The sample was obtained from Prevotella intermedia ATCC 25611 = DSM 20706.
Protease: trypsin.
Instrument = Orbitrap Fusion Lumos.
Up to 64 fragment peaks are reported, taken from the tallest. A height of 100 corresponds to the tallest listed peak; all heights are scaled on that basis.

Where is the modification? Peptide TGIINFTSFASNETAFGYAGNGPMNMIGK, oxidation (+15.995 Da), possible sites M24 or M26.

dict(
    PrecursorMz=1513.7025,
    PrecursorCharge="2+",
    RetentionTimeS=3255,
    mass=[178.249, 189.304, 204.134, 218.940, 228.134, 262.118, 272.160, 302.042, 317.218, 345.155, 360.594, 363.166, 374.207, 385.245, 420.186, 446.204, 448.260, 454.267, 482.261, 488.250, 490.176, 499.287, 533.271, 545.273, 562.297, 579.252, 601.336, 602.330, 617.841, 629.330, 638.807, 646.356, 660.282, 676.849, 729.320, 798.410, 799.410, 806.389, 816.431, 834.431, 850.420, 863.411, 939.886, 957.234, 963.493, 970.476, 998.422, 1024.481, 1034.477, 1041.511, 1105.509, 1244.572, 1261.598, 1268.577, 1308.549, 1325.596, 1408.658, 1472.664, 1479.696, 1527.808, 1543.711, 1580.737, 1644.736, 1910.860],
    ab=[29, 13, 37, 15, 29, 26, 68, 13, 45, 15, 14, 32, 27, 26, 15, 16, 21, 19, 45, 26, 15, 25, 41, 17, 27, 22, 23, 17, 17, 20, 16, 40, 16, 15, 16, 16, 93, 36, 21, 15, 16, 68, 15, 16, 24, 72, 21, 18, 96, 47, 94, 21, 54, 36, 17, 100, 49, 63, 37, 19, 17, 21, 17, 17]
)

Modified at M24: TGIINFTSFASNETAFGYAGNGPM(ox)NMIGK. What is seen for y4 at 448.260 and y5 at 562.297 fits M24 and does not fit M26.

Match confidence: 0.99
Matched peaks:
m/z 204.13: y2
m/z 228.13: int(IN)
m/z 262.12: int(NF)
m/z 272.16: b3
m/z 317.22: y3
m/z 345.16: int(NFT-H2O)
m/z 363.17: int(NFT)
m/z 385.25: b4
m/z 420.19: int(FASN)
m/z 448.26: y4
m/z 482.26: b5-NH3
m/z 490.18: int(PM(ox)NM)
m/z 499.29: b5
m/z 545.27: y5-NH3
m/z 562.30: y5
m/z 629.33: b6-NH3
m/z 646.36: b6
m/z 660.28: int(PM(ox)NMIG)
m/z 799.41: y8-CH4SO
m/z 806.39: y7
m/z 816.43: b8-H2O
m/z 834.43: b8
m/z 863.41: y8
m/z 963.49: b9-H2O
m/z 970.48: y10-CH4SO
m/z 1034.48: y10
m/z 1041.51: y11-CH4SO
m/z 1105.51: y11
m/z 1261.60: y13-CH4SO
m/z 1268.58: y12
m/z 1325.60: y13
m/z 1408.66: y14-CH4SO
m/z 1472.66: y14
m/z 1479.70: y15-CH4SO
m/z 1543.71: y15
m/z 1644.74: y16
m/z 1910.86: y19-CH4SO